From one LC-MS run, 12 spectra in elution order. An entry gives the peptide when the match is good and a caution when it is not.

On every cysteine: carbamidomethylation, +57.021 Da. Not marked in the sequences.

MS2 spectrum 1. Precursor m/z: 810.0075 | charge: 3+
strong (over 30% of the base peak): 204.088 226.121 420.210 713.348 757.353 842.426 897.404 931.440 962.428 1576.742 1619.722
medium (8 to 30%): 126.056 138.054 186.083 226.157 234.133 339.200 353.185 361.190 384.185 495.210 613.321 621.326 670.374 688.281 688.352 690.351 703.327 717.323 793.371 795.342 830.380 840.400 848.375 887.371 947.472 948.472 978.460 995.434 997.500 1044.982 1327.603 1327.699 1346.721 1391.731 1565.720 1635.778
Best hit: none found

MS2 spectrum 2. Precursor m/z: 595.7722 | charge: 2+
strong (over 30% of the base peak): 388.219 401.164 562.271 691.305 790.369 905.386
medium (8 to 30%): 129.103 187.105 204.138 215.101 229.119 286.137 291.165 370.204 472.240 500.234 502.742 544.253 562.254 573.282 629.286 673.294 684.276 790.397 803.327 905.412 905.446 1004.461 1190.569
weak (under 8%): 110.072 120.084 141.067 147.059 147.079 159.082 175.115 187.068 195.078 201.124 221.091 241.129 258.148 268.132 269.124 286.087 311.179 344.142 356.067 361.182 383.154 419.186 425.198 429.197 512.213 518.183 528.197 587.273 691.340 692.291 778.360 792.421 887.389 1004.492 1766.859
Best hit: no peptide assigned

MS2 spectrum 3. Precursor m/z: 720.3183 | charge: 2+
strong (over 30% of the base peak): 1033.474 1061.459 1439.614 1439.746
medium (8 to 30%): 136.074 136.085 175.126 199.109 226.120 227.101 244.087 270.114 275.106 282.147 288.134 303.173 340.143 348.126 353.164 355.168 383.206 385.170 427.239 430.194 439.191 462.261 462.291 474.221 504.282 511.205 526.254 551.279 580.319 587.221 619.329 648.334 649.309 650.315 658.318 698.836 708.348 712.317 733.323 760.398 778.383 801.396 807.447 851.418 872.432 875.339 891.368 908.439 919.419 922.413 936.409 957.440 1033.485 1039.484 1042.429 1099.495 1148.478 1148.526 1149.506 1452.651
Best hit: YQDPCQADSLSR
Reliability: 0.60
Assigned peaks:
136.074: imm. Y
275.106: b2-NH3
462.261: y4
648.334: y6
936.409: y8
1033.474: y9
1148.478: y10
1439.614: parent

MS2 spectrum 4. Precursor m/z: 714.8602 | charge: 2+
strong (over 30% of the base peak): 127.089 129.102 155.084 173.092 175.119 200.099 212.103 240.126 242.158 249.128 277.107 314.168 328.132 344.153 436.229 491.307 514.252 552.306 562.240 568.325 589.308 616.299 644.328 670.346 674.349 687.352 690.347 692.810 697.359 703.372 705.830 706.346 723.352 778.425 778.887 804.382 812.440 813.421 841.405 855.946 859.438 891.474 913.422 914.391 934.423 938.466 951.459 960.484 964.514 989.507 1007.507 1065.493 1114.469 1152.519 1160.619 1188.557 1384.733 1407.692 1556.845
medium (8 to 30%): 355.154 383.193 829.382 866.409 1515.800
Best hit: unknown

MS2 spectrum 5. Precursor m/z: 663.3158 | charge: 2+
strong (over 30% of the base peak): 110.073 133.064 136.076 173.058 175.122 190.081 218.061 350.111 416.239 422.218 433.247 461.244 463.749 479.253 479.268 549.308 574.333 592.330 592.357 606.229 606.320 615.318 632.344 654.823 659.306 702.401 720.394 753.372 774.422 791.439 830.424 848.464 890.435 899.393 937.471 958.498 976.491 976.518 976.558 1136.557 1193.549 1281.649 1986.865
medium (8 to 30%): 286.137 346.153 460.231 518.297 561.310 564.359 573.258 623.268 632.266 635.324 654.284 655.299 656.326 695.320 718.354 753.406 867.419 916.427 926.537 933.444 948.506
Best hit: no confident match

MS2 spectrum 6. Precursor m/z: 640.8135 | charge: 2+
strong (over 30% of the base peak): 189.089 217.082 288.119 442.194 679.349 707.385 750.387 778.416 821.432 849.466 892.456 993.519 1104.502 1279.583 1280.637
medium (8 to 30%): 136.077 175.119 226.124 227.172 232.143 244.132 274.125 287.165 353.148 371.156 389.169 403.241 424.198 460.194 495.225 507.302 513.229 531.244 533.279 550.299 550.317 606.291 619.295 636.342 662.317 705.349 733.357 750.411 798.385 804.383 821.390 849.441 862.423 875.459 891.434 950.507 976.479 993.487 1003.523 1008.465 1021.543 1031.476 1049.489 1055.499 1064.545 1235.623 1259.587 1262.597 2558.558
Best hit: ESASRSRSASSR
Reliability: 0.40
Assigned peaks:
175.119: y1
189.089: a2
217.082: b2
288.119: b3
733.357: y7-NH3
750.387: y7
993.519: y9
1280.637: parent

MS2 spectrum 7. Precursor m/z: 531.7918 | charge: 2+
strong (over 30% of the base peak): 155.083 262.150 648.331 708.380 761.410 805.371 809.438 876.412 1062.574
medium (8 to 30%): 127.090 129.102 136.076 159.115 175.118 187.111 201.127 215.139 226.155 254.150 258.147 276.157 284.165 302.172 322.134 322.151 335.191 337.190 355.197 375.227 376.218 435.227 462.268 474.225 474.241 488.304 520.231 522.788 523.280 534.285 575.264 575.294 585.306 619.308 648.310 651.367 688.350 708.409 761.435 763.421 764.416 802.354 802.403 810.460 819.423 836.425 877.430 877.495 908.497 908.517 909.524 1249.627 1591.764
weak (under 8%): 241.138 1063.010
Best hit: GPVTGYIVEK
Reliability: 0.95
Precursor error: -6.3 ppm | Order not shown by the fragments: G1-P2, E9-K10
Assigned peaks:
129.102: y1-H2O
136.076: imm. Y
155.083: b2
226.155: a3
254.150: b3
258.147: y2-H2O
276.157: y2
337.190: b4-H2O
355.197: b4
375.227: y3
435.227: int(TGYI)
488.304: y4
522.788: parent-H2O++
523.280: parent-NH3++
575.294: b6
651.367: y5
708.380: y6
809.438: y7
908.517: y8

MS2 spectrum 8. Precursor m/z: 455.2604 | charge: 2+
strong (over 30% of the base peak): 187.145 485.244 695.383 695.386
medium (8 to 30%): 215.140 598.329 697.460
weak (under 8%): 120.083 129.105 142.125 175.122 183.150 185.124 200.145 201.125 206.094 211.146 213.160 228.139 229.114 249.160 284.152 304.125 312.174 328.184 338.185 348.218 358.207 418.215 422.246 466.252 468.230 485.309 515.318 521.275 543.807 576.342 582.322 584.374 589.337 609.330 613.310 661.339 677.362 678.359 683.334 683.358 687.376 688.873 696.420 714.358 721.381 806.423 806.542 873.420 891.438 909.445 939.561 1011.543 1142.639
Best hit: TIPLFYR
Reliability: 0.80
Assigned peaks:
120.083: imm. F
175.122: y1
187.145: a2
215.140: b2
338.185: y2
468.230: y3-NH3
485.244: y3
521.275: int(PLFY)
598.329: y4
678.359: y5-NH3
695.386: y5

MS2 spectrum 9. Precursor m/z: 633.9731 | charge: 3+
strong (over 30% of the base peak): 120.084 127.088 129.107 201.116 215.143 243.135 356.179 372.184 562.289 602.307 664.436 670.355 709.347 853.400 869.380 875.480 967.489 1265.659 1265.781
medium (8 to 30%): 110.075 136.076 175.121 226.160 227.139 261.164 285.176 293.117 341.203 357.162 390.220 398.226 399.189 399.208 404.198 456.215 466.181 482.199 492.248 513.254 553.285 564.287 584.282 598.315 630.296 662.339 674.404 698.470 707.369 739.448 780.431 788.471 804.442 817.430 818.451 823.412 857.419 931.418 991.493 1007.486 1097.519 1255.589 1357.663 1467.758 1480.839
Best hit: unidentified

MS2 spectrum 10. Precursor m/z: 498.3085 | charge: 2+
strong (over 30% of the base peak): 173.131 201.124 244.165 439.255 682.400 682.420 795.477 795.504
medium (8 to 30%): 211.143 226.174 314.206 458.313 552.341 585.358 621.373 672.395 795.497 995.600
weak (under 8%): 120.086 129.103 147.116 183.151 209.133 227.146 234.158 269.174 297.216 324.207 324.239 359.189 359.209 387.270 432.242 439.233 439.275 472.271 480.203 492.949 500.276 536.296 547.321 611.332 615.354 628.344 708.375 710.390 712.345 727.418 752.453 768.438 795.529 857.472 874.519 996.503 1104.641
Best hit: unassigned

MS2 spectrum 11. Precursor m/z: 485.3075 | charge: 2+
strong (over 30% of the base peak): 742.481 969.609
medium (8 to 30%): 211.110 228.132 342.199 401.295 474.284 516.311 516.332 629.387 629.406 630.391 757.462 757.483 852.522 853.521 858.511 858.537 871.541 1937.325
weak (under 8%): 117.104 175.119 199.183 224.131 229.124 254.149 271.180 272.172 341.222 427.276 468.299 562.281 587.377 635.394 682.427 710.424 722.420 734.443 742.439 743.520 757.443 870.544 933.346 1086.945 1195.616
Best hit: no confident match

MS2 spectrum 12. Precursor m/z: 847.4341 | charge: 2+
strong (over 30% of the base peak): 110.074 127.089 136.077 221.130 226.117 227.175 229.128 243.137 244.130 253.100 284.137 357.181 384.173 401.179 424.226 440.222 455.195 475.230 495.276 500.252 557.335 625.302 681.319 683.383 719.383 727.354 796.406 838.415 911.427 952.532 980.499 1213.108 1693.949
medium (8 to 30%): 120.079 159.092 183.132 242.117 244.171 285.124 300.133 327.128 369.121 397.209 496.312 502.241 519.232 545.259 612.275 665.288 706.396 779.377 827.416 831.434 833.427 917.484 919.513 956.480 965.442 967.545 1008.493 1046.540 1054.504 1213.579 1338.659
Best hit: unassigned

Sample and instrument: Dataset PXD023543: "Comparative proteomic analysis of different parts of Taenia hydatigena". In terms of species, the sample is from Taenia hydatigena. The study compares the proteomes of two parts of the larval cyst (Cysticercus tenuicollis) of the canine tapeworm Taenia hydatigena: the scolex (CS) and the cyst without the scolex (CWS). The cysts were collected from the mesentery of slaughtered sheep and profiled by label-free LC-MS/MS, with selected proteins validated by Western blotting. Enzyme used for proteolysis: trypsin. The peptides were measured on TripleTOF 5600.